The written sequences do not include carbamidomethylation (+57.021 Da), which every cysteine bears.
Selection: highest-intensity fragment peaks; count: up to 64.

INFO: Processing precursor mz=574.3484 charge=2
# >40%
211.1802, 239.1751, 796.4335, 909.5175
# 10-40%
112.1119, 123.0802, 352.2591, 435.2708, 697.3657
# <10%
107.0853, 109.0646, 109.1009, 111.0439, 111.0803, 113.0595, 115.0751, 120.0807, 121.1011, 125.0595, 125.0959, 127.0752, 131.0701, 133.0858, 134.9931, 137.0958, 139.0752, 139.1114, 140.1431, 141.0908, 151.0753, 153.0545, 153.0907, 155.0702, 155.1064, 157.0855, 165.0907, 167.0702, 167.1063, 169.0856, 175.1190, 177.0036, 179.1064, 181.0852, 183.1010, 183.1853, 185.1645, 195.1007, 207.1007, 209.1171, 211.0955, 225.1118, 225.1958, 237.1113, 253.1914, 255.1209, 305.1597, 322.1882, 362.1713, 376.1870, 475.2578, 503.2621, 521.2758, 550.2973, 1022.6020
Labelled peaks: 175.1190 -> y_1 +R, 322.1882 -> y_2 +F, 435.2708 -> y_3 +L, 550.2973 -> y_4 +D, 697.3657 -> y_5 +F, 796.4335 -> y_6 +V, 909.5175 -> y_7 +L, 1022.6020 -> y_8 +L, 239.1751 -> b_2 +(+26)-VL, 352.2591 -> b_3 +L, 305.1597 -> y_2-NH3, 211.1802 -> a_2, 362.1713 -> int VFD, 376.1870 -> int FDL, 475.2578 -> int LVFD, 120.0807 -> imm(F)
Match: (+26)-VLLVFDLFR [fairly confident, 85%]
PTMs: an acetaldehyde adduct on the N-terminus | Calculated monoisotopic mass: 1146.6801 Da | Cleavages seen: 8 of 8 | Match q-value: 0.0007 | Residues whose order the peaks leave open: none

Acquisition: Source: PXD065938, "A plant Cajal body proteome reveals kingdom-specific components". The sample was obtained from Nicotiana benthamiana. enzyme=trypsin. Peaks come from MaxQuant's processed lists, in which most multiply charged fragments are given as 1+.